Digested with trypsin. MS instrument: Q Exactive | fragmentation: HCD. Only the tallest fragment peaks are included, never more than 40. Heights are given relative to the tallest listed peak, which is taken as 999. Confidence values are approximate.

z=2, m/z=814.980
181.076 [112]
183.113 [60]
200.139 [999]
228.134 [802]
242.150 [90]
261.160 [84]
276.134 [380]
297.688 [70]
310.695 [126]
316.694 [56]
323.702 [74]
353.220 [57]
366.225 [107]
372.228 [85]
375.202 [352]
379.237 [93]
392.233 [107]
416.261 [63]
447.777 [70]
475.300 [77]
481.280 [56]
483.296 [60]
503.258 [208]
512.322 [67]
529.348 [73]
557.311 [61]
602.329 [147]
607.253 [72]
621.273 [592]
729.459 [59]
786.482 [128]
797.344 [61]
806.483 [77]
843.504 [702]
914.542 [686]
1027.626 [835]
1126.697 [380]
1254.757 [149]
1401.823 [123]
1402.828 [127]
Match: [+57.0215]-GLFQVLAGGTVLQLR - leaning
Peak annotations:
200.139	a2
228.134	b2
242.150	internal LQ
261.160	internal LF
276.134	internal FQ
375.202	b3
416.261	y3
503.258	b4
512.322	y4-NH3
529.348	y4
602.329	b5
729.459	y6
786.482	y7
843.504	y8
914.542	y9
1027.626	y10
1126.697	y11
1254.757	y12
1401.823	y13
1402.828	y13 M+1